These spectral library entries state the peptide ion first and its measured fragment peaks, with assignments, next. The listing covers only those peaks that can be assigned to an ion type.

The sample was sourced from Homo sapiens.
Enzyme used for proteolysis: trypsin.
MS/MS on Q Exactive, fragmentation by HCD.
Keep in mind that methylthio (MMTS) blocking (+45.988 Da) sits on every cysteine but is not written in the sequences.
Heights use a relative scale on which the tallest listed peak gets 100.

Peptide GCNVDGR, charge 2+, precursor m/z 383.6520
72.081 35 (V immonium)
87.056 32 (N immonium)
112.087 8 (R-NH3 immonium)
158.092 16 (y1-NH3)
175.119 22 (y1)
179.031 37 (a2)
207.026 11 (b2)
215.115 5 (y2-NH3)
232.140 100 (y2)
321.068 6 (b3)
329.153 2 (y3-H2O)
330.140 7 (y3-NH3)
347.167 41 (y3)
446.236 15 (y4)
543.251 12 (y5-NH3)
560.278 20 (y5)
Match confidence: 98%

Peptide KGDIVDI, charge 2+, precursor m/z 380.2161
72.081 40 (V immonium)
84.081 80 (K-NH3 immonium)
86.097 100 (L/I immonium)
88.040 9 (D immonium)
101.108 4 (a1)
132.102 38 (y1)
169.097 2 (b2-NH3)
186.123 3 (b2)
199.107 2 (b4-NH3 2+)
229.117 5 (y2-H2O)
247.129 14 (y2)
283.140 7 (b3-H2O)
284.124 1 (b3-NH3)
286.140 4 (internal-GDI)
301.151 15 (b3)
386.239 11 (a4)
396.223 3 (b4-H2O)
414.234 15 (b4)
485.309 7 (a5)
513.303 3 (b5)
628.328 3 (b6)
Match confidence: 95%

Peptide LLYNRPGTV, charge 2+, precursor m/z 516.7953
72.081 10 (V immonium)
86.097 100 (L/I immonium)
112.088 4 (R-NH3 immonium)
118.087 1 (y1)
136.076 28 (Y immonium)
155.081 1 (internal-PG)
199.181 63 (a2)
201.124 2 (y2-H2O)
219.134 2 (y2)
227.175 14 (b2)
256.129 2 (internal-PGT)
278.115 2 (internal-YN)
355.198 5 (y4-H2O)
373.208 6 (y4)
434.215 10 (internal-YNR)
512.282 2 (y5-NH3)
529.309 2 (y5)
547.295 1 (internal-LYNR)
643.350 18 (y6)
806.415 44 (y7)
919.491 7 (y8)
Match confidence: 99%

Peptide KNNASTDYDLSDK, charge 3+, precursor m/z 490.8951
129.102 47 (y1-H2O)
130.086 18 (y1-NH3)
136.076 100 (Y immonium)
147.113 35 (y1)
171.076 12 (internal-ST-H2O)
189.087 4 (internal-ST)
201.123 18 (internal-LS)
217.082 9 (internal-TD)
226.118 10 (b2-NH3)
244.131 4 (y2-H2O)
249.126 4 (b5-H2O 2+)
251.102 20 (internal-DY-CO)
262.140 26 (y2)
279.097 15 (internal-DY)
300.129 9 (internal-NNA)
316.151 5 (internal-DLS)
331.161 4 (y3-H2O)
340.159 10 (b3-NH3)
349.172 47 (y3)
357.188 15 (b3)
394.123 8 (internal-DYD)
411.198 12 (b4-NH3)
428.225 14 (b4)
444.243 6 (y4-H2O)
462.255 36 (y4)
497.246 10 (b5-H2O)
515.255 6 (b5)
577.282 34 (y5)
731.326 11 (b7)
740.344 22 (y6)
855.374 8 (y7)
Match confidence: 99%